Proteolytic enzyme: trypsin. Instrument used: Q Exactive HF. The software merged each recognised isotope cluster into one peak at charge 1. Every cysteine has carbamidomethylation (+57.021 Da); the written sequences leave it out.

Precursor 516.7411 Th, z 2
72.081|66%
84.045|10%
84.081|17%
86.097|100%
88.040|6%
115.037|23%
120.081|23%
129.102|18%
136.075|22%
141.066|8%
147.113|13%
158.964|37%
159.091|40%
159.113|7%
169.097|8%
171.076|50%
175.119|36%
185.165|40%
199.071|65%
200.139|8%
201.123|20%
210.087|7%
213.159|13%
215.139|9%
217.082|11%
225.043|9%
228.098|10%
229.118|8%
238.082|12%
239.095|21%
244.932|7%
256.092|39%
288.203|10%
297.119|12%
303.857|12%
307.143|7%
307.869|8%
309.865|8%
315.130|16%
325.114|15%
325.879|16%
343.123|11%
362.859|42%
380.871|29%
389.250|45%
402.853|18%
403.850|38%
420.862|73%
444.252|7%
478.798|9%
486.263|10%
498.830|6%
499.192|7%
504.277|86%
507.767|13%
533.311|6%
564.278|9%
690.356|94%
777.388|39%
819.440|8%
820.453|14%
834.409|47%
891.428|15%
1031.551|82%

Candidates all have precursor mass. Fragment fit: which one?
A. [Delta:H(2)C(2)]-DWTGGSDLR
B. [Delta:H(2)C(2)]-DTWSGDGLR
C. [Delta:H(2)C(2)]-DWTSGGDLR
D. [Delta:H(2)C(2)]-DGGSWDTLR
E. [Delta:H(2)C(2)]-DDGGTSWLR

Answer: D
A count of matched b and y ions gives 3 for A, 3 for B, 3 for C, 11 for D and 3 for E.

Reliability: 90%
Peaks accounted for: 86.097 (imm L/I), 88.040 (imm D), 159.091 (imm W), 171.076 (a_2+), 175.119 (y_1+), 199.071 (b_2+), 215.139 (int TL), 217.082 (int DT), 228.098 (a_3+), 238.082 (b_3-H2O+), 256.092 (b_3+), 288.203 (y_2+), 315.130 (a_4+), 325.114 (b_4-H2O+), 343.123 (b_4+), 389.250 (y_3+), 486.263 (y_4-H2O+), 504.277 (y_4+), 690.356 (y_5+), 777.388 (y_6+), 834.409 (y_7+), 891.428 (y_8+)